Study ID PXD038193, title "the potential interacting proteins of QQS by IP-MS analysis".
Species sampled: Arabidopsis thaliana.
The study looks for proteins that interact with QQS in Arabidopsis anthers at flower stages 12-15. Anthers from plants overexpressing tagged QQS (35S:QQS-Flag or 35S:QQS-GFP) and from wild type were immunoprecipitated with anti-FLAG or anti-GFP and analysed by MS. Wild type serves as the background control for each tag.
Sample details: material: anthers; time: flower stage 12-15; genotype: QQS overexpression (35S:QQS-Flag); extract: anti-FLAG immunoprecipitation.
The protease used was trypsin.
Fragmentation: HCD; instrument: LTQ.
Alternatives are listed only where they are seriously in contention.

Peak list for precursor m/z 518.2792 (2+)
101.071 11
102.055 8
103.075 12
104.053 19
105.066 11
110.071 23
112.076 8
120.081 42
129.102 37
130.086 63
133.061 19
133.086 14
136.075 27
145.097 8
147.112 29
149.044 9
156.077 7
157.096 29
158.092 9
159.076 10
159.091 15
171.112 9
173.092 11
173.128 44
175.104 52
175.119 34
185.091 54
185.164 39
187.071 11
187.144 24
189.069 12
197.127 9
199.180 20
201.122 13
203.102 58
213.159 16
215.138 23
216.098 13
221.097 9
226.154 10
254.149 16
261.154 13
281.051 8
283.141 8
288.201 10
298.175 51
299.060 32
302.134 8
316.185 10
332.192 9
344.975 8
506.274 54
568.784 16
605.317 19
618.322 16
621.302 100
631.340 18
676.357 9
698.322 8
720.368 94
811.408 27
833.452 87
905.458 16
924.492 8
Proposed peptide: TTLVDSMLR
Reliability: 99%
Formula: C43H78N12O15S
Calculated mass: 1034.5430 Da
Share of listed intensity explained: 39%
Cleavages seen: 6 of 8
Measured neutral mass: 1034.544 Da
Fragment ions: 621.302 [y5]; 720.368 [y6]; 833.452 [y7]; 203.102 [b2]; 506.274 [y4]; 185.091 [b2-H2O]; 298.175 [b3-H2O]; 175.119 [y1]; 104.053 [M immonium]; 316.185 [b3]; 288.201 [y2]; 158.092 [y1-NH3]; 302.134 [internal VDS]
Likely co-fragmented peptide: LIFHGDQILGEANK, 3+, precursor 518.95. Ions: 147.112 [y1]; 261.154 [y2]; 332.192 [y3]; 631.340 [y6]; 811.408 [b7]; 924.492 [b8]